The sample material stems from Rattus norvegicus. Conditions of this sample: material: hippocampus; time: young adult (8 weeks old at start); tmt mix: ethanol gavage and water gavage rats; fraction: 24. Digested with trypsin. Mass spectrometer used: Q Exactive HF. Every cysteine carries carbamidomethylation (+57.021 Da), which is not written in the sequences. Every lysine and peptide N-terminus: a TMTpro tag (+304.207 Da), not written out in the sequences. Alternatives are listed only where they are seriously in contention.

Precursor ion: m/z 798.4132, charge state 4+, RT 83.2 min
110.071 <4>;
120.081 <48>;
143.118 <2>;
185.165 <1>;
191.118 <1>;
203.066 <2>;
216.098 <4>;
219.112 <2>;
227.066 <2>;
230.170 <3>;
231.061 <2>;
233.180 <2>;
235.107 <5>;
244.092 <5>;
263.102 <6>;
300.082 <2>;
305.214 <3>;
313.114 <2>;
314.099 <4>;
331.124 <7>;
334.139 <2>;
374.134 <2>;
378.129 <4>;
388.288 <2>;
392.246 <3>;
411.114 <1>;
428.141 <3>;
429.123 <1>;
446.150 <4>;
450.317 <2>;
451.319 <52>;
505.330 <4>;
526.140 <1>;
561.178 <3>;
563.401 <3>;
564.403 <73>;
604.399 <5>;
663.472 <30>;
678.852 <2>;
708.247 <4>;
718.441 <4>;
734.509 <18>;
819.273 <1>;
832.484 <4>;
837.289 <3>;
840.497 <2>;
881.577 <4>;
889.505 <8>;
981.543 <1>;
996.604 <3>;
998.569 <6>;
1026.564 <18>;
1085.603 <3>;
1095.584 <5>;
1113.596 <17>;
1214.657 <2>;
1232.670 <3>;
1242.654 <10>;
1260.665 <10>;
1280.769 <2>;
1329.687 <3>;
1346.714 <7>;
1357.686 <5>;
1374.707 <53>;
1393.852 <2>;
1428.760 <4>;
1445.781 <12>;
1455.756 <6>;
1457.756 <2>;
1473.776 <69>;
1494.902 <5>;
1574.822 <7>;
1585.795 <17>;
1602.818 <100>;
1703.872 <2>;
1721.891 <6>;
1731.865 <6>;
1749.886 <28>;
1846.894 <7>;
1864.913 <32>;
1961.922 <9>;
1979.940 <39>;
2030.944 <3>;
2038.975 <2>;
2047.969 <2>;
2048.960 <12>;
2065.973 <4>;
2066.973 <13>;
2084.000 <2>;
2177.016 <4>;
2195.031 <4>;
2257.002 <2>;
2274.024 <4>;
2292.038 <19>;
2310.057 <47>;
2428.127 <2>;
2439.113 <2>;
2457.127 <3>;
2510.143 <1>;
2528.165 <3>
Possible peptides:
* SIVNNGHSFNVEFDDSQDFAVLK | 0.99
Monoisotopic mass: 3189.6228 Da
Cleavages seen: 22 of 22
Protein match: Carbonic anhydrase 2 (Ca2, P27139)
Taxon: Rattus norvegicus
Ions assigned: 1602.818 b_12 | 564.403 y_2 | 1473.776 b_11 | 1374.707 b_10 | 451.319 y_1 | 120.081 immonium F | 2310.057 b_18 | 1979.940 b_15 | 1864.913 b_14 | 663.472 y_3 | 1749.886 b_13 | 2292.038 b_18-H2O | 1026.564 b_7 | 734.509 y_4 | 1585.795 b_12-NH3 | 1113.596 b_8 | 2066.973 b_16 | 2048.960 b_16-H2O | 1445.781 a_11 | 1260.665 b_9 | 1242.654 b_9-H2O | 1961.922 b_15-H2O | 889.505 b_6 | 1846.894 b_14-H2O | 331.124 int DSQ | 1346.714 a_10 | 1574.822 a_12 | 998.569 a_7 | 1721.891 a_13 | 1455.756 b_11-H2O | 263.102 int FD | 1731.865 b_13-H2O | 244.092 int QD | 604.399 b_3 | 1095.584 b_8-H2O | 1357.686 b_10-NH3 | 235.107 int SF | 832.484 b_5 | 718.441 b_4 | 110.071 immonium H | 446.150 int DDSQ | 505.330 b_2 | 2195.031 b_17 | 378.129 int FDD | 2177.016 b_17-H2O | 881.577 y_5 | 216.098 int SQ | 2457.127 b_19 | 305.214 tag ion | 1232.670 a_9 | 1085.603 a_8 | 996.604 y_6 | 2528.165 b_20 | 392.246 b_1 | 334.139 int DFA | 203.066 int DS | 2439.113 b_19-H2O | 2038.975 a_16 | 219.112 int FA | 678.852 b_10-H2O++ | 313.114 int DSQ-H2O | 231.061 int DD | 191.118 int FA-CO | 2510.143 b_20-H2O